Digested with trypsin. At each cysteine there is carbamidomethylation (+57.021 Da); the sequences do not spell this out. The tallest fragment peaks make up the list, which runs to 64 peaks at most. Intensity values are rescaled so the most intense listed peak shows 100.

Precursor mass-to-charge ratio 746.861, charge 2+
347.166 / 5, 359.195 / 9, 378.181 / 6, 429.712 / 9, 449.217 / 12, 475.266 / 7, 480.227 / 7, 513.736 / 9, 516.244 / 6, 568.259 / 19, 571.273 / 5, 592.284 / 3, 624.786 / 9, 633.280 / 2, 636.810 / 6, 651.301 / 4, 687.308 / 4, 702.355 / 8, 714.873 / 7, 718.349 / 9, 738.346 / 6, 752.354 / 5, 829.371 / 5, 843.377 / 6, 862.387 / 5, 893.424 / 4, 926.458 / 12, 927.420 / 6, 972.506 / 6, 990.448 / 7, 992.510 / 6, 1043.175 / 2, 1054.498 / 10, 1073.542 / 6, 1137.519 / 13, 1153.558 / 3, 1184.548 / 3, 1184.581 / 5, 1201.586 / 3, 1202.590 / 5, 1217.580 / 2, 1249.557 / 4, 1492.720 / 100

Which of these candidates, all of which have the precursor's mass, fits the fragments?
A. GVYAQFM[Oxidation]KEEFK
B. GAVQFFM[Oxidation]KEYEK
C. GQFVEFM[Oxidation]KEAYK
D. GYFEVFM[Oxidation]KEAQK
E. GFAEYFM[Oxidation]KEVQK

B
b and y ions that find a matching peak: 1 for A, 7 for B, 2 for C, 2 for D and 3 for E.

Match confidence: near certain
Annotated peaks:
| m/z | ion |
|---|---|
| 568.26 | y4 |
| 624.79 | y9-NH3++ |
| 718.35 | y11++ |
| 738.35 | prec-NH3++ |
| 843.38 | y6 |
| 926.46 | y7-CH4SO |
| 990.45 | y7 |
| 1054.50 | b9 |
| 1137.52 | y8 |
| 1153.56 | b10-CH4SO |
| 1201.59 | y9-CH4SO |
| 1217.58 | b10 |